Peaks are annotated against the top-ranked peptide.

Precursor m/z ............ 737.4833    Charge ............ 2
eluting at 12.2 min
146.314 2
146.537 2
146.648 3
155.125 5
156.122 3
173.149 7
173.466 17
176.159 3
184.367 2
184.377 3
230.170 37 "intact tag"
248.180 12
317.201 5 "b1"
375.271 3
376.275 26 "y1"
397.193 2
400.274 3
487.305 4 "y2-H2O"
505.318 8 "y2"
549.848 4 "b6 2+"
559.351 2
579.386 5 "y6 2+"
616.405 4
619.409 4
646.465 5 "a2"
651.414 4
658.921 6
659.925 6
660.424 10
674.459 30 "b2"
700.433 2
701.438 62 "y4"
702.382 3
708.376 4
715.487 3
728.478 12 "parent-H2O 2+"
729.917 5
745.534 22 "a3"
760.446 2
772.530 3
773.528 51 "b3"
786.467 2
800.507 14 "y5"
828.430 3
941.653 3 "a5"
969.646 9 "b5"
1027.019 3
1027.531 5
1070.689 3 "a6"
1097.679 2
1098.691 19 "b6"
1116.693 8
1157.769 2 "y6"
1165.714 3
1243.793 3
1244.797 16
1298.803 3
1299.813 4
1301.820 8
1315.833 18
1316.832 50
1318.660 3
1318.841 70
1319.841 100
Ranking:
1. (tmt)-SK(tmt)VPVEK(tmt) - 0.95
Intensity explained: 43%
Bonds covered: 5 of 6
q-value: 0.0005
From protein: acetyl-CoA C-acetyltransferase (CTHT_0034340, G0S665)
Location: 73-79
Precursor neutral mass: 1472.952 Da

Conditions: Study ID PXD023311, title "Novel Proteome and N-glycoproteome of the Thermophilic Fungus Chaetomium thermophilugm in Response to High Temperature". The sample was obtained from Thermochaetoides thermophila. Experimental condition: strain: CGMCC 3.17990; material: mycelium; medium: CCM medium; time: 3 days growth; temperature: 30, 50 and 55 °C mixed in one TMT set; fraction: 13. The proteins were cleaved with trypsin. Note that the data were acquired on Q Exactive Plus with HCD fragmentation.